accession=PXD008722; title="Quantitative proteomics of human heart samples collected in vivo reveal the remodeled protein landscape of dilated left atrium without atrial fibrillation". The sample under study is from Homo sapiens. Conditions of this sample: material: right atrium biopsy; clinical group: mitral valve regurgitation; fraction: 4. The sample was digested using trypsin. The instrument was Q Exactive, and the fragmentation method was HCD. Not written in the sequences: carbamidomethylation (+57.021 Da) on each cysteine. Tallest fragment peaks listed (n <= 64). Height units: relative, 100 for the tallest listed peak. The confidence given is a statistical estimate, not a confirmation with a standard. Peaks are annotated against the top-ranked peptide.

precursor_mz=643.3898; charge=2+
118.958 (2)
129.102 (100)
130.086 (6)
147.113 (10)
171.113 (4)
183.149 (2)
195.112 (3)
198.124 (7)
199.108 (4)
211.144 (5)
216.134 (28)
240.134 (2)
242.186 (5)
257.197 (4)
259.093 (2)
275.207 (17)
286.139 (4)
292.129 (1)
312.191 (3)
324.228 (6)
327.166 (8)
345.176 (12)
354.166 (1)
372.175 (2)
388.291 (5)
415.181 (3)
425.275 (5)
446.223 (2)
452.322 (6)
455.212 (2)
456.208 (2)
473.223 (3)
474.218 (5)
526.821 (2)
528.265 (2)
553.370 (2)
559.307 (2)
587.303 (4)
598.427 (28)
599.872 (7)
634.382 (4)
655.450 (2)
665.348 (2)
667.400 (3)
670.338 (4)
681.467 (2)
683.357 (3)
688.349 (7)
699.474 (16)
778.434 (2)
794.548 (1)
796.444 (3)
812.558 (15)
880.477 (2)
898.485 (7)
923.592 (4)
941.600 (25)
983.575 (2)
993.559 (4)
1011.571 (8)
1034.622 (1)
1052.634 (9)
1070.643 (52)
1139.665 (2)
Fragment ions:
* 147.113 = y1 +K
* 275.207 = y2 +K
* 388.291 = y3 +I
* 598.427 = y5 +PL
* 699.474 = y6 +T
* 812.558 = y7 +L
* 941.600 = y8 +Q(+0.98)
* 1070.643 = y9 +E
* 599.872 = y10^2+ +K
* 216.134 = b2 +SK
* 345.176 = b3 +E
* 474.218 = b4 +Q(+0.98)
* 587.303 = b5 +L
* 688.349 = b6 +T
* 898.485 = b8 +PL
* 1011.571 = b9 +I
* 1139.665 = b10 +K
* 129.102 = y1-H2O
* 130.086 = y1-NH3
* 257.197 = y2-H2O
* 681.467 = y6-H2O
* 794.548 = y7-H2O
* 923.592 = y8-H2O
* 1052.634 = y9-H2O
* 526.821 = y9-H2O^2+
* 198.124 = b2-H2O
* 199.108 = b2-NH3
* 327.166 = b3-H2O
* 456.208 = b4-H2O
* 670.338 = b6-H2O
* 880.477 = b8-H2O
* 993.559 = b9-H2O
* 446.223 = a4
* 559.307 = a5
* 983.575 = a9
* 634.382 = parent-H2O^2+
* 183.149 = int. PL-CO
* 211.144 = int. PL
* 242.186 = int. IK
* 259.093 = int. EQ(+0.98)
* 312.191 = int. LTP
* 324.228 = int. PLI
* 354.166 = int. EQ(+0.98)L-H2O
* 372.175 = int. EQ(+0.98)L
* 425.275 = int. LTPL
* 452.322 = int. PLIK
* 473.223 = int. EQ(+0.98)LT
Candidates, best first: {"SKEQ(+0.98)LTPLIKK": "confident, 99%"}
Precursor error: -0.2 ppm | Share of listed intensity explained: 92% | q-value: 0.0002 | Organism: Homo sapiens | Precursor neutral mass: 1284.765 Da | Residues whose order the peaks leave open: P7-L8